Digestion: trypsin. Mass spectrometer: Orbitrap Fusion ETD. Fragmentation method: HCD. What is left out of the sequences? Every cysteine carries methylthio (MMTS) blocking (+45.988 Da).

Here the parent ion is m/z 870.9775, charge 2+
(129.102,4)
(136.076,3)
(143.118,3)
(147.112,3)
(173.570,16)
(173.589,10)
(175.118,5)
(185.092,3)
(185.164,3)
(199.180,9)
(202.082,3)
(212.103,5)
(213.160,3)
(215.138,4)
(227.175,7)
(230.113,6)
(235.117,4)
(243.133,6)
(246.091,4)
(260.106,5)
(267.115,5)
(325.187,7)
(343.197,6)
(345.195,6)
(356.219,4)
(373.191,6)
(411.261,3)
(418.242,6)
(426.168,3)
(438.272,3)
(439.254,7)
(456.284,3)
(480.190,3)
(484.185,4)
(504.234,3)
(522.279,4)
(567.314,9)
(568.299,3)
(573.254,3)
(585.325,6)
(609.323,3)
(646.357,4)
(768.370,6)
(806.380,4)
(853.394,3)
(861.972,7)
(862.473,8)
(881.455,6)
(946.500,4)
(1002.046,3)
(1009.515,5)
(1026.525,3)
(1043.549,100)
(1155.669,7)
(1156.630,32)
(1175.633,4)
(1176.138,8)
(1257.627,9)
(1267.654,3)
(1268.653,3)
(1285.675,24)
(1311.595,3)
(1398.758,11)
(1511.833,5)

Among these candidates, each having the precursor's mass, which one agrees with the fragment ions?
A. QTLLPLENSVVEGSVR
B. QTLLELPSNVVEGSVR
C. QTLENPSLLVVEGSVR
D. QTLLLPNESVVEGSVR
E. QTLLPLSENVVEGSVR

QTLLELPSNVVEGSVR, choice B. Matched fragment ions of the b and y series: 10 for A, 14 for B, 8 for C, 9 for D and 9 for E.

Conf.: very strong
Annotation: 175.118 y1 | 418.242 y4 | 646.357 y6 | 946.500 y9 | 1043.549 y10 | 522.279 y10^2+ | 1156.630 y11 | 1285.675 y12 | 1398.758 y13 | 1511.833 y14 | 230.113 b2 | 343.197 b3 | 456.284 b4 | 585.325 b5 | 1026.525 y10-NH3 | 1267.654 y12-H2O | 1268.653 y12-NH3 | 212.103 b2-H2O | 325.187 b3-H2O | 438.272 b4-H2O | 439.254 b4-NH3 | 567.314 b5-H2O | 568.299 b5-NH3 | 861.972 parent-H2O^2+ | 862.473 parent-NH3^2+ | 185.092 int(PS) | 199.180 int(LL-CO) | 202.082 int(SN) | 215.138 int(TL) | 227.175 int(LL) | 243.133 int(LE) | 356.219 int(LLE)